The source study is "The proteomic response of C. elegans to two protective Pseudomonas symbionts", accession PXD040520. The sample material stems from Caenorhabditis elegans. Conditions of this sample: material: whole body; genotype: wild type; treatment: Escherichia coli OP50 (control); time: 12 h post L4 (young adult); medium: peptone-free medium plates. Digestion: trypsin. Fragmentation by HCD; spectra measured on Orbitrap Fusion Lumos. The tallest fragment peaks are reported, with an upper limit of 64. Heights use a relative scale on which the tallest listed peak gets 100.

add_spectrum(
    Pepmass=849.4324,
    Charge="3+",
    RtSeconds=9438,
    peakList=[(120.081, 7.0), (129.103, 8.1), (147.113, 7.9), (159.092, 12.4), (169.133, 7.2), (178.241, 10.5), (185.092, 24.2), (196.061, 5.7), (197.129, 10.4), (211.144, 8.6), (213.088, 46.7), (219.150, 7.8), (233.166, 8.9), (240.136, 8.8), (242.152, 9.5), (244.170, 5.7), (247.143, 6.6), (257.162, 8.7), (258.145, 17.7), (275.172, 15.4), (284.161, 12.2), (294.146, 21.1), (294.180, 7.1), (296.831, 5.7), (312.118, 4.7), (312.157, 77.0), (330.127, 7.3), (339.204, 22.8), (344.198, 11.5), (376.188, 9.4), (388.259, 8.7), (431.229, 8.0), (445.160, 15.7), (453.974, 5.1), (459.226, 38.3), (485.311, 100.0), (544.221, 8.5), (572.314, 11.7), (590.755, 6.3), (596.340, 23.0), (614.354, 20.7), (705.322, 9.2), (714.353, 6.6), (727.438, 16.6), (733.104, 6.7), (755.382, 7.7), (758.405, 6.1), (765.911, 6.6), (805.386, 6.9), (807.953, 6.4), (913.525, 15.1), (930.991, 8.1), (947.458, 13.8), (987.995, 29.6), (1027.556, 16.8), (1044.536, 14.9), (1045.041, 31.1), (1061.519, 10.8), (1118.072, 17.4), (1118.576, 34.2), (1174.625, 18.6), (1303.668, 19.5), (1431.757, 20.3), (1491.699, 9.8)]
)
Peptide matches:
1. DPVFIDVDDVKEFNWIEPLQK, firm, 99%
PTMs: none
Mass error: +0.5 ppm
Bonds covered: 16 of 20
Protein: Fatty acid synthase (fasn-1, P91871)
Protein positions: 1489-1509
Neutral mass: 2545.275 Da
Explained peaks:
120.081  imm. F
129.103  y1-H2O
147.113  y1
159.092  imm. W
169.133  PV-CO internal
185.092  a2
197.129  PV internal
211.144  PL internal
213.088  b2
219.150  VF-CO internal
242.152  LQ internal
247.143  VF internal
257.162  y2-H2O
258.145  y2-NH3
275.172  y2
284.161  a3
294.146  b3-H2O
312.157  b3
330.127  DVD internal
339.204  PLQ internal
344.198  PVF internal
376.188  FID internal
388.259  y3
431.229  a4
445.160  DVDD internal
459.226  b4
485.311  y4
572.314  b5
596.340  y5-H2O
614.354  y5
727.438  y6
765.911  y12(2+)
913.525  y7
987.995  y16(2+)
1027.556  y8
1044.536  y17(2+)
1045.041  y17(2+) 13C
1118.072  y18(2+)
1118.576  y18(2+) 13C
1174.625  y9
1303.668  y10
1431.757  y11